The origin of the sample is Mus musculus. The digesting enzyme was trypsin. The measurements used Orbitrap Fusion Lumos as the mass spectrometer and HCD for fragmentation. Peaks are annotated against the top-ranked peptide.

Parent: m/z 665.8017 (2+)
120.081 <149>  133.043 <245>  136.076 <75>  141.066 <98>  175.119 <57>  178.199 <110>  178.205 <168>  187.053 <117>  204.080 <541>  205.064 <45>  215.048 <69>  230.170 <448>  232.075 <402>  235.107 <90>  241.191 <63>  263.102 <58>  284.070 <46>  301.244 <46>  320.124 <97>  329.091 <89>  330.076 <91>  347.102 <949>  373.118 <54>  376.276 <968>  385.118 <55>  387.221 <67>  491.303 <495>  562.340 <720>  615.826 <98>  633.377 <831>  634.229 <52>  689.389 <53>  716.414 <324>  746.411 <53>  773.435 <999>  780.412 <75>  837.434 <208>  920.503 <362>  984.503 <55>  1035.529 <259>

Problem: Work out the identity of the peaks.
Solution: y_1 +K(tmt) at 376.28 | y_2 +D at 491.30 | y_3 +A at 562.34 | y_4 +A at 633.38 | y_5 +M(ox) at 780.41 | y_6 +G at 837.43 | y_7 +F at 984.50 | b_2 +C(cam)A at 232.08 | b_3 +D at 347.10 | y_5-CH4SO at 716.41 | y_6-CH4SO at 773.44 | y_7-CH4SO at 920.50 | y_8-CH4SO at 1035.53 | b_3-H2O at 329.09 | b_6-CH4SO at 634.23 | a_1 at 133.04 | a_2 at 204.08 | int(GM(ox)) at 205.06 | int(DF-CO) at 235.11 | int(DF) at 263.10 | int(DFG) at 320.12 | immonium F at 120.08 | cleaved tag at 230.17

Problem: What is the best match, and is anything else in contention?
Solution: C(cam)ADFGM(ox)AADK(tmt)
Match confidence: very high, 99%

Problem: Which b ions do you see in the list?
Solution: b2 and b3.

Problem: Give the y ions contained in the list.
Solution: y1, y2, y3, y4, y5, y6 and y7.